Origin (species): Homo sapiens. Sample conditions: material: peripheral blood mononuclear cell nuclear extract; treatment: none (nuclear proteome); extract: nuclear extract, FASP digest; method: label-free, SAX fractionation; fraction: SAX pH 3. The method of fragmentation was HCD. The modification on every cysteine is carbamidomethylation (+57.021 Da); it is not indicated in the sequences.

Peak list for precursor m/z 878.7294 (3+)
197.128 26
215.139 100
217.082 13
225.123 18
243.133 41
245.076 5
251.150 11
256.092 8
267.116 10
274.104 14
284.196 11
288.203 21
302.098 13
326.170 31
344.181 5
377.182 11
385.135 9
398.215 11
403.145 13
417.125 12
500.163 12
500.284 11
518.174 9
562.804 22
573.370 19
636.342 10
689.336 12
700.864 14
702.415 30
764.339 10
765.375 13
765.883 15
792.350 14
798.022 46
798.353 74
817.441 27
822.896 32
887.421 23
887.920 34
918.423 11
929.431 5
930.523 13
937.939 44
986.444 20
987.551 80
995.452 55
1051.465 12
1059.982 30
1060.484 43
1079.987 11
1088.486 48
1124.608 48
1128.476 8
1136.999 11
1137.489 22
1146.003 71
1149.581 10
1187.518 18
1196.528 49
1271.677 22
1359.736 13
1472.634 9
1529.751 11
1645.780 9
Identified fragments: {"a2": 215.139, "int TN[Deamidated]": 217.082, "b2-H2O": 225.123, "b2": 243.133, "int ED": 245.076, "int TN[Deamidated]G-H2O": 256.092, "int TN[Deamidated]G": 274.104, "y2": 288.203, "int N[Deamidated]GE": 302.098, "b3-H2O": 326.170, "b3": 344.181, "int TN[Deamidated]GE": 403.145, "int N[Deamidated]GED": 417.125, "y10^2": 562.804, "y5": 573.370, "y11^2": 636.342, "y12^2": 700.864, "y6": 702.415, "y20^3": 764.339, "y13^2": 765.375, "y13^2 M+1": 765.883, "y21^3": 798.022, "y21^3 M+1": 798.353, "y7": 817.441, "y14^2": 822.896, "y15^2": 887.421, "y15^2 M+1": 887.920, "y16-NH3^2": 929.431, "y8": 930.523, "y16^2": 937.939, "y17-H2O^2": 986.444, "y9": 987.551, "y17^2": 995.452, "y18-NH3^2": 1051.465, "y18^2": 1059.982, "y18^2 M+1": 1060.484, "y19-NH3^2": 1079.987, "y19^2": 1088.486, "y10": 1124.608, "y20-H2O^2": 1136.999, "y20-NH3^2": 1137.489, "y20^2": 1146.003, "y21-H2O^2": 1187.518, "y21^2": 1196.528, "y11": 1271.677, "y13": 1529.751}
Ranking: {"ELTN[Deamidated]GEDTEDEEFHGLDEATLLR": "very strong"}
PTMs: deamidation on N4 | Cleavages seen: 18 of 22 | Protein: Vacuolar protein-sorting-associated protein 25 (VPS25, Q9BRG1) | Location: 129-151 | Taxon: Homo sapiens | Measured neutral mass: 2633.166 Da | Order not shown by the fragments: E1-L2, A19-L21, L22-R23